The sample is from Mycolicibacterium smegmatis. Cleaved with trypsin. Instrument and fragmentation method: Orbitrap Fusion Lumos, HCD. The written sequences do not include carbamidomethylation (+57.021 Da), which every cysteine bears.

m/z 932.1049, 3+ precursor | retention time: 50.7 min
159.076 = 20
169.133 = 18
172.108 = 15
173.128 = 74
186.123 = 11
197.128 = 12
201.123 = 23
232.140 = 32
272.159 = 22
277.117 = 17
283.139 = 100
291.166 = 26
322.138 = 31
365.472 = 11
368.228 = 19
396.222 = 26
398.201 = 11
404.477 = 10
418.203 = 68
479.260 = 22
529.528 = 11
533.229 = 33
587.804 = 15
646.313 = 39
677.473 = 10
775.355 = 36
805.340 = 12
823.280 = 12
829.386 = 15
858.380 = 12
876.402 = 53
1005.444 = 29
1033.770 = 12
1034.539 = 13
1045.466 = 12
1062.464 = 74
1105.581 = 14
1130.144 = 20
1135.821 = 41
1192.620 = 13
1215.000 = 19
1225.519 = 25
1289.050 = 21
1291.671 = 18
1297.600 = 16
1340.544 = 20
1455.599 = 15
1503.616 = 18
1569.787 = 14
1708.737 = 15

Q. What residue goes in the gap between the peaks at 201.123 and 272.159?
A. Delta = 71.036; match: alanine (A) (residue mass 71.037).

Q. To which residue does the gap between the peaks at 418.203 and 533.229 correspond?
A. The separation is 115.026, consistent with aspartate (D) at residue mass 115.027.

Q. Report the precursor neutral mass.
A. 2793.293 Da; that is (m/z − 1.00728) times 3.

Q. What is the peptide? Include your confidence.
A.
- TVAMLNHPGIASVYDYGETELDGEGR (0.99)

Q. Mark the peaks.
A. 159.076 int AS, 173.128 a2+, 201.123 b2+, 232.140 y2+, 272.159 b3+, 418.203 y4+, 533.229 y5+, 587.804 b12-H2O++, 646.313 y6+, 775.355 y7+, 876.402 y8+, 1005.444 y9+, 1034.539 b10+, 1062.464 y10+, 1105.581 b11+, 1192.620 b12+, 1225.519 y11+, 1291.671 b13+, 1297.600 y24++, 1340.544 y12+, 1503.616 y13+

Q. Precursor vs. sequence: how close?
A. With a calculated m/z of 932.1045, the error comes to +0.5 ppm.

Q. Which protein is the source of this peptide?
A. non-specific serine/threonine protein kinase (pknA, I7F4E4), residues 64 to 89.

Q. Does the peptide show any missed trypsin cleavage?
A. No missed sites.